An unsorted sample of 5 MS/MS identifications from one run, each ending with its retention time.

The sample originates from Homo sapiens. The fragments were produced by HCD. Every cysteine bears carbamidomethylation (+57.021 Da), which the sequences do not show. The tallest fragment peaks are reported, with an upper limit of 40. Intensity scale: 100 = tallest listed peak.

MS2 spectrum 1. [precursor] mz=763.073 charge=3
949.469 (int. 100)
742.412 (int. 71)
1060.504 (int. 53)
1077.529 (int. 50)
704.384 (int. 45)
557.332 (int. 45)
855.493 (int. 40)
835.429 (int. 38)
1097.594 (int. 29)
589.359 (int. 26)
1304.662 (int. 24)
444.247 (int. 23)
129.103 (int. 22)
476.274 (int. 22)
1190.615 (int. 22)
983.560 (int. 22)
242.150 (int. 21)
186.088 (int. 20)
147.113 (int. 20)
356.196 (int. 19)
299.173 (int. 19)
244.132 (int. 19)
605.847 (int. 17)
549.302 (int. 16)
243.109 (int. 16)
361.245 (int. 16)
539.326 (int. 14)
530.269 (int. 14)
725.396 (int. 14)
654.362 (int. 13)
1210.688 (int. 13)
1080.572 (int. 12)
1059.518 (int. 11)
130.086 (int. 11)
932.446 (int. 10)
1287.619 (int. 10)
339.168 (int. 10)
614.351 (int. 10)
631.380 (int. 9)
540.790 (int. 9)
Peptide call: KDSILGQIQNLQNMDLDTIK
Certainty: 99%
Fragment ions:
147.11: y1+
361.25: y3+
476.27: y4+
589.36: y5+
704.38: y6+
835.43: y7+
949.47: y8+
1077.53: y9+
1190.62: y10+
1304.66: y11+
244.13: b2+
444.25: b4+
557.33: b5+
614.35: b6+
742.41: b7+
855.49: b8+
983.56: b9+
1097.59: b10+
549.30: b10++
1210.69: b11+
605.85: b11++
129.10: y1-H2O+
130.09: y1-NH3+
932.45: y8-NH3+
1059.52: y9-H2O+
1060.50: y9-NH3+
530.27: y9-H2O++
1287.62: y11-NH3+
539.33: b5-H2O+
1080.57: b10-NH3+
540.79: b10-NH3++
186.09: GQ internal
242.15: QI internal
243.11: QN internal
299.17: LGQ internal
356.20: IQN internal
Recorded at 59.3 min

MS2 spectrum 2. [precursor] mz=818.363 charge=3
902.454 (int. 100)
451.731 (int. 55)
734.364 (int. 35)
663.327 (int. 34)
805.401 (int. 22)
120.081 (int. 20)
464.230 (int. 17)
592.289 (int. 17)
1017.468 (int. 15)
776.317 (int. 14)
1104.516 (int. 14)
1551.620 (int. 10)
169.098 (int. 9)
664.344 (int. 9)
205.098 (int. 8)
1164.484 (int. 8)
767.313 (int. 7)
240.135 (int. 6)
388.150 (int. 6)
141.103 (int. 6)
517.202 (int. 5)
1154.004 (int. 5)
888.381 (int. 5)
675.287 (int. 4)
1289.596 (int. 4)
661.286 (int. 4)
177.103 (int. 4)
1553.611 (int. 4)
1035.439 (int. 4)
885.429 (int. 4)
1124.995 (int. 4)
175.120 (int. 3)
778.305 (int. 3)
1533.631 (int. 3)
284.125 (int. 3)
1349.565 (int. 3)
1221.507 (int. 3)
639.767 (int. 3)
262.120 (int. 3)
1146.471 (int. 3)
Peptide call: FGGGSEENKEEGGASDPAAAQGMTR
Certainty: 99%
Fragment ions:
175.12: y1+
464.23: y4+
592.29: y5+
663.33: y6+
734.36: y7+
805.40: y8+
902.45: y9+
451.73: y9++
1104.52: y11+
1289.60: y14+
1125.00: y23++
205.10: b2+
262.12: b3+
778.31: b8+
1035.44: b10+
1164.48: b11+
1221.51: b12+
639.77: b13++
1349.57: b14+
675.29: b14++
1551.62: b16+
776.32: b16++
885.43: y9-NH3+
517.20: b6-H2O+
888.38: b9-H2O+
1146.47: b11-H2O+
767.31: b16-H2O++
177.10: a2+
141.10: PA-CO internal
169.10: PA internal
240.14: PAA internal
284.13: DPA internal
120.08: imm F
Recorded at 26.7 min

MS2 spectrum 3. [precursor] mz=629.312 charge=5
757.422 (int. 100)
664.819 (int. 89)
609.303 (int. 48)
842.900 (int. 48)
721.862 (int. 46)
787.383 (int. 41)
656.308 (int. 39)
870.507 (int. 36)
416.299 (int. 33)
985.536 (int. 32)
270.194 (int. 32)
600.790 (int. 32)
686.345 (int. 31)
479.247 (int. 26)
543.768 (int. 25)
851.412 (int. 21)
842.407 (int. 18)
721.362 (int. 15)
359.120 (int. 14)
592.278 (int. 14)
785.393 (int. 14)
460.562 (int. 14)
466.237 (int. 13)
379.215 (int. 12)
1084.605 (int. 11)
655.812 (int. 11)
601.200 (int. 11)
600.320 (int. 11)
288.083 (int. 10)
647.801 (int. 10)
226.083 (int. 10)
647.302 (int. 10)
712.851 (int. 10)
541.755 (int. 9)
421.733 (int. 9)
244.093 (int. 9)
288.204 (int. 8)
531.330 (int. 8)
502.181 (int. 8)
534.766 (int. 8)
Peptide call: RLPKSEMDENQIQMAGDDVDLPEDLRK
Certainty: 99%
Fragment ions:
416.30: y3+
531.33: y4+
757.42: y6+
379.22: y6++
870.51: y7+
985.54: y8+
1084.61: y9+
600.32: y10++
686.35: y12++
721.86: y13++
787.38: y14++
851.41: y15++
270.19: b2+
421.73: b7++
479.25: b8++
543.77: b9++
600.79: b10++
664.82: b11++
721.36: b12++
785.39: b13++
842.90: y15-NH3++
534.77: b9-H2O++
592.28: b10-NH3++
655.81: b11-H2O++
656.31: b11-NH3++
712.85: b12-NH3++
226.08: EN-H2O internal
244.09: EN internal
288.08: GDD internal
359.12: DEN internal
Recorded at 43.9 min

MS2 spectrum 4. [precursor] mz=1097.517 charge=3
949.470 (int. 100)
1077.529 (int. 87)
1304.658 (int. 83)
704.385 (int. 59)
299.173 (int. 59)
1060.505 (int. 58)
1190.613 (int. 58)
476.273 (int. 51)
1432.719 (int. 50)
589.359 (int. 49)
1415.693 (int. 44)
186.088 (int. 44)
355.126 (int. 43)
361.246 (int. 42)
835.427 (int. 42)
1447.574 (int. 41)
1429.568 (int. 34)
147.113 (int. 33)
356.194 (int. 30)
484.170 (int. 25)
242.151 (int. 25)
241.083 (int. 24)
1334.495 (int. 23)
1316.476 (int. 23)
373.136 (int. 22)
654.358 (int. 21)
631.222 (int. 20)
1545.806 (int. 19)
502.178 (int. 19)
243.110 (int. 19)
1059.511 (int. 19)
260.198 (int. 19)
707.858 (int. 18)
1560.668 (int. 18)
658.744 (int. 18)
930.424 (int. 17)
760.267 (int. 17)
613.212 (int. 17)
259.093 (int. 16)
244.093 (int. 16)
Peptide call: EDQEEEEDKDSILGQIQNLQNMDLDTIK
Certainty: 99%
Fragment ions:
147.11: y1+
260.20: y2+
361.25: y3+
476.27: y4+
589.36: y5+
704.39: y6+
835.43: y7+
949.47: y8+
1077.53: y9+
1190.61: y10+
1304.66: y11+
1432.72: y12+
1545.81: y13+
373.14: b3+
502.18: b4+
631.22: b5+
760.27: b6+
1334.50: b11+
1447.57: b12+
1560.67: b13+
1059.51: y9-H2O+
1060.51: y9-NH3+
1415.69: y12-NH3+
707.86: y12-H2O++
355.13: b3-H2O+
484.17: b4-H2O+
613.21: b5-H2O+
1316.48: b11-H2O+
658.74: b11-H2O++
1429.57: b12-H2O+
186.09: GQ internal
241.08: EE-H2O internal
242.15: QI internal
243.11: QN internal
244.09: DQ internal
259.09: EE internal
299.17: LGQ internal
356.19: IQN internal
Recorded at 60.4 min

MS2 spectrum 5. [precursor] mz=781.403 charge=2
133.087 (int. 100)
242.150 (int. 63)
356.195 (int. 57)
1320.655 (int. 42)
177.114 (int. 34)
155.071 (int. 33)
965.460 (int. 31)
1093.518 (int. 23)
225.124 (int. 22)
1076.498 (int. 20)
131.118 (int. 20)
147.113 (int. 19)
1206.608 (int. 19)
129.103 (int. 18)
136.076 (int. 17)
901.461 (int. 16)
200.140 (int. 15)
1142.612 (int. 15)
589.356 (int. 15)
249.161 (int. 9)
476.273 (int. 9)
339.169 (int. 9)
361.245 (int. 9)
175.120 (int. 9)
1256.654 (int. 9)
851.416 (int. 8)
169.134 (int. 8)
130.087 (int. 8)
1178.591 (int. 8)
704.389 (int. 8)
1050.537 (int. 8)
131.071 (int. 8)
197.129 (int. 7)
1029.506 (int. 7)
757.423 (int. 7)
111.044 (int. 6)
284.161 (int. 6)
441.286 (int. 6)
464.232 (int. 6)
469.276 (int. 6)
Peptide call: IQNLQNM[Oxidation]DLDTIK
Certainty: 99%
Fragment ions:
147.11: y1+
361.25: y3+
476.27: y4+
589.36: y5+
704.39: y6+
851.42: y7+
965.46: y8+
1093.52: y9+
1206.61: y10+
1320.66: y11+
242.15: b2+
356.20: b3+
469.28: b4+
129.10: y1-H2O+
130.09: y1-NH3+
901.46: y8-CH4SO+
1076.50: y9-NH3+
1142.61: y10-CH4SO+
1256.65: y11-CH4SO+
225.12: b2-NH3+
339.17: b3-NH3+
441.29: a4+
Recorded at 44.6 min